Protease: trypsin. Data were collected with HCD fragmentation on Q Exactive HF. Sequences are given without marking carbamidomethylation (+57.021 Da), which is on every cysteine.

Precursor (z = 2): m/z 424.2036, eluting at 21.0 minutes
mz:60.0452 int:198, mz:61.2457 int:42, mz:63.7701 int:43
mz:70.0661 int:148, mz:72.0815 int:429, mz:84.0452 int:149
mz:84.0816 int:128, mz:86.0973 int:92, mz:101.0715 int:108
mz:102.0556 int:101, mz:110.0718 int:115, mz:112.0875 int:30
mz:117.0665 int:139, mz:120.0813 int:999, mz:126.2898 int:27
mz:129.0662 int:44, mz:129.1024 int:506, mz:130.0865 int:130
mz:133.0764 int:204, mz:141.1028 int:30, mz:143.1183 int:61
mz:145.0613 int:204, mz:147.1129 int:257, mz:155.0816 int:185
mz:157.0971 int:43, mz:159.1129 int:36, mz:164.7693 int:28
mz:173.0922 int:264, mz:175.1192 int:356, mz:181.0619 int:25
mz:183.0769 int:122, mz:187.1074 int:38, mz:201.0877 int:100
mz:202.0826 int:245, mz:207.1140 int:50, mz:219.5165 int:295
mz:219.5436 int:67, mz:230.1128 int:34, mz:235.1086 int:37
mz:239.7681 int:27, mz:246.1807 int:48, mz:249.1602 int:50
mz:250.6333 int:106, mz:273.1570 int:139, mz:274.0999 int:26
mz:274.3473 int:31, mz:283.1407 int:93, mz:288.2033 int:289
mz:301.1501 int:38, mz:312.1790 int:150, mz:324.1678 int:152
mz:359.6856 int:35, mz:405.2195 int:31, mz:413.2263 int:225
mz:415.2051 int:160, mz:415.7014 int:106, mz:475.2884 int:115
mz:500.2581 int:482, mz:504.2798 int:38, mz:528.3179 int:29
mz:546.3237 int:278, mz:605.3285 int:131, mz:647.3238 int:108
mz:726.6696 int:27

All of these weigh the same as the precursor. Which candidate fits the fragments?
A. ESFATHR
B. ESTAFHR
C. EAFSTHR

The peptide is EAFSTHR (C).

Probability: 90%
Explained peaks:
mz,ion
60.0452,imm. S
84.0452,imm. E-H2O
102.0556,a1
110.0718,imm. H
112.0875,imm. R-NH3
120.0813,imm. F
173.0922,a2
175.1192,y1
183.0769,b2-H2O
201.0877,b2
250.6333,y4²⁺
312.1790,y2
324.1678,y5²⁺
359.6856,y6²⁺
413.2263,y3
415.2051,prec-H2O²⁺
500.2581,y4
647.3238,y5